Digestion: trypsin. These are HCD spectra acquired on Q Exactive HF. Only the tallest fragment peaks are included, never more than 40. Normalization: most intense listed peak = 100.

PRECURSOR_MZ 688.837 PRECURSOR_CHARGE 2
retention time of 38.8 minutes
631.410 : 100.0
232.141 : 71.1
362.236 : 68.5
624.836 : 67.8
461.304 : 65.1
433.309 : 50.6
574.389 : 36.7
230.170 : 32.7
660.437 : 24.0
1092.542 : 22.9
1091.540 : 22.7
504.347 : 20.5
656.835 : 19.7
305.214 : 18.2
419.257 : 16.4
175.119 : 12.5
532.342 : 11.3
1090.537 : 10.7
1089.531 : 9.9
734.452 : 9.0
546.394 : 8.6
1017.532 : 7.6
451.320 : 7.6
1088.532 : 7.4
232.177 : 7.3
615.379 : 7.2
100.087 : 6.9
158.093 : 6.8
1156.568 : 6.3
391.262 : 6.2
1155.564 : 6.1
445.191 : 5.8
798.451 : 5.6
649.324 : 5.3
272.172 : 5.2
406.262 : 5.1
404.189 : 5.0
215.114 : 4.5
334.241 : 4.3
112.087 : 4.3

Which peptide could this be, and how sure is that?
- [+304.2071]-NIM[+15.9949]FM[+15.9949]GDGR | confident, 99%

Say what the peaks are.
* 175.12 = y1
* 232.14 = y2
* 404.19 = y4
* 419.26 = b1
* 532.34 = b2
* 158.09 = y1-NH3
* 215.11 = y2-NH3
* 615.38 = b3-CH4SO
* 391.26 = a1
* 504.35 = a2
* 656.84 = parent-CH4SO 2+
* 112.09 = imm(R-NH3)
* 305.21 = whole tag